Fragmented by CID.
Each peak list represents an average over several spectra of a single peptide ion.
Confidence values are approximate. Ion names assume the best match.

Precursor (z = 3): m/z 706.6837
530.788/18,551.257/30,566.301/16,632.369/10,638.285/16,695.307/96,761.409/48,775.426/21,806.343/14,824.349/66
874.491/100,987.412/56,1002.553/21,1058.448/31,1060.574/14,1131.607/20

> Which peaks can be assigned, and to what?
| m/z | ion |
|---|---|
| 551.257 | y4+ |
| 638.285 | y5+ +S |
| 695.307 | y6+ +G |
| 824.349 | y7+ +E |
| 987.412 | y8+ +Y |
| 1058.448 | y9+ +A |
| 632.369 | b6+ |
| 761.409 | b7+ +E |
| 874.491 | b8+ +I |
| 1060.574 | b9+ +W |
| 1131.607 | b10+ +A |
| 806.343 | y7-H2O+ |

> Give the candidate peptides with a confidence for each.
- VPPQPIEIWAYEGSPFC[+57.0215]K	confident